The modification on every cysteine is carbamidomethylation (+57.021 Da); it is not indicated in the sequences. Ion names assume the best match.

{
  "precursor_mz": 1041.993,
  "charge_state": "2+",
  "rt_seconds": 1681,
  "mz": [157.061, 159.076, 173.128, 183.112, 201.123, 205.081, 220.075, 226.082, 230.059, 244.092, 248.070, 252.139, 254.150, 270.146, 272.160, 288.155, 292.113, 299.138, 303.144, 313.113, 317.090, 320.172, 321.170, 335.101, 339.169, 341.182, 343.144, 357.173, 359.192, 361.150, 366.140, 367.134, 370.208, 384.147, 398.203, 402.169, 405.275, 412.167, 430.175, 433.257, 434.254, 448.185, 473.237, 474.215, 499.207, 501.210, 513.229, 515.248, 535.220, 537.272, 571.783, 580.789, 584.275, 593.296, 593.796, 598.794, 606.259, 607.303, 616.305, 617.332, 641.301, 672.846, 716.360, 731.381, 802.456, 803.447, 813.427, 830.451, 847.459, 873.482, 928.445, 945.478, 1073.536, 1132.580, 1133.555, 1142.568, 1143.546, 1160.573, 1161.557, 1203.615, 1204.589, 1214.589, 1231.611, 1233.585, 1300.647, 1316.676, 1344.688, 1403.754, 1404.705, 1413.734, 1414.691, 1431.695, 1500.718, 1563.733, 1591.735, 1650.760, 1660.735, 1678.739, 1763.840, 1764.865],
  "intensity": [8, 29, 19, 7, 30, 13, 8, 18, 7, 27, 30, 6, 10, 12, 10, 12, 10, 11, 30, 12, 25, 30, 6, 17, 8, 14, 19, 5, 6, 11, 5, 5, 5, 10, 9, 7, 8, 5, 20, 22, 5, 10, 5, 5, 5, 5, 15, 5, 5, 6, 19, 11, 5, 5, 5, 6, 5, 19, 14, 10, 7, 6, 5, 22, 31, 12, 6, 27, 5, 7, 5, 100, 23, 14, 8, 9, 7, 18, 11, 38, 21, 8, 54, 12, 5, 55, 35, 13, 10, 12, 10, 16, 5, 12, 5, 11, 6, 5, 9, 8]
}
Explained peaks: {"y(2) +AD": 205.081, "y(3) +S": 292.113, "y(17)": 1763.840, "b(2) +YR": 320.172, "b(3) +L": 433.257, "b(5) +PS": 617.332, "b(6) +N": 731.381, "b(7) +V": 830.451, "b(8) +D": 945.478, "b(9) +Q": 1073.536, "b(9)^2": 537.272, "b(10) +S": 1160.573, "b(10)^2": 580.789, "b(11) +A": 1231.611, "b(11)^2": 616.305, "b(12) +L": 1344.688, "b(12)^2": 672.846, "b(13) +S": 1431.695, "b(13)^2": 716.360, "b(14) +C": 1591.735, "y(5)-H2O": 474.215, "b(2)-NH3": 303.144, "b(7)-NH3": 813.427, "b(8)-NH3": 928.445, "b(10)-H2O": 1142.568, "b(10)-NH3": 1143.546, "b(10)-H2O^2": 571.783, "b(11)-NH3": 1214.589, "b(11)-H2O^2": 607.303, "b(13)-H2O": 1413.734, "b(13)-NH3": 1414.691, "a(7)": 802.456, "a(10)": 1132.580, "a(11)": 1203.615, "int SA": 159.076, "int LS-CO": 173.128, "int LS-H2O": 183.112, "int LS": 201.123, "int SC-CO": 220.075, "int SC-H2O": 230.059, "int DQ": 244.092, "int SC": 248.070, "int SAL-H2O": 254.150, "int SLS-H2O": 270.146, "int SAL": 272.160, "int SLS": 288.155, "int SCS-H2O": 317.090, "int SCS": 335.101, "int LSC-H2O": 343.144, "int SALS": 359.192, "int LSC": 361.150, "int PSNV": 398.203, "int LSCS": 448.185, "int PSNVD": 513.229}
Match: YRLPSNVDQSALSCSLSAD (confident)
Mods: only the fixed ones
Molecular formula: C86H139N25O33S
Bonds covered: 14 of 18
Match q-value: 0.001
Protein match: Alpha-crystallin A chain (Cryaa, P24622)
Residues: 141-159

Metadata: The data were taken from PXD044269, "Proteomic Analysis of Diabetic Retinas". Source species: Mus musculus. The sample: strain: C57BL/6J; material: retina; extract: global proteome (no glycan enrichment). Proteins were digested with trypsin. MS instrument: LTQ Orbitrap Velos | fragmentation: HCD.